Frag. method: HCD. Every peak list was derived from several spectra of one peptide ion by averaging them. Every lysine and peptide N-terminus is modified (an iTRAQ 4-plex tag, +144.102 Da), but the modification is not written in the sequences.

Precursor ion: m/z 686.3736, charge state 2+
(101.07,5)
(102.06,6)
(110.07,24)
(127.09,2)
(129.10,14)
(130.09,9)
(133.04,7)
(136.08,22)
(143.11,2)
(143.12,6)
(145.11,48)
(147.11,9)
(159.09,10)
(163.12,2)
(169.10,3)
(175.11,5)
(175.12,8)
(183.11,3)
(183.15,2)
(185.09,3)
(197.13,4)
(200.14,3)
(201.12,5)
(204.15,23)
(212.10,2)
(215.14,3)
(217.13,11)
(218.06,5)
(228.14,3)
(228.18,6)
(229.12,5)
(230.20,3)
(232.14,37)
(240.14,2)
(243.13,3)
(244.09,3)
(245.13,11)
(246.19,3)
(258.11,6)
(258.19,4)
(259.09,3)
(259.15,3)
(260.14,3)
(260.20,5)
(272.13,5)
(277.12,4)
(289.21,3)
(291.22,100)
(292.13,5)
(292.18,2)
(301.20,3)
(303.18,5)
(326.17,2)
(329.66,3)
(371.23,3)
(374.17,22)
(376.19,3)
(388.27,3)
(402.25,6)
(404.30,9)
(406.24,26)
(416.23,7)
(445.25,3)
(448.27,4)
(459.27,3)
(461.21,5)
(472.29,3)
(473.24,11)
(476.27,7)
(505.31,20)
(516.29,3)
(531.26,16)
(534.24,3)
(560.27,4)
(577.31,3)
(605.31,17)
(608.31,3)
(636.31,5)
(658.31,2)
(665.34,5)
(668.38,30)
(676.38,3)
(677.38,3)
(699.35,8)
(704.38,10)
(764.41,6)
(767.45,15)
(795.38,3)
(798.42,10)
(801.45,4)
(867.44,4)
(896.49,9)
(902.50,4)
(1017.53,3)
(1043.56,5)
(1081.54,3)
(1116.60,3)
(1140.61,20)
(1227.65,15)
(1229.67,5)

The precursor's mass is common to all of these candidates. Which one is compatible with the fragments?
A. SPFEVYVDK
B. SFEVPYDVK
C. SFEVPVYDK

A, peptide SPFEVYVDK.

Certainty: 0.99
Identified fragments: immonium E 102.06 | immonium Y 136.08 | intact tag 145.11 | int EV-CO 201.12 | a1 204.15 | int PF-CO 217.13 | int EV 229.12 | b1 232.14 | int PF 245.13 | int FE 277.12 | y1 291.22 | a2 301.20 | int PFE 374.17 | int FEV 376.19 | y2 406.24 | a3 448.27 | int PFEV 473.24 | b3 476.27 | y3 505.31 | a4 577.31 | b4 605.31 | int PFEVY 636.31 | y4 668.38 | a5 676.38 | prec-H2O++ 677.38 | b5 704.38 | y5 767.45 | b6 867.44 | y6 896.49 | y7 1043.56 | b8 1081.54 | y8 1140.61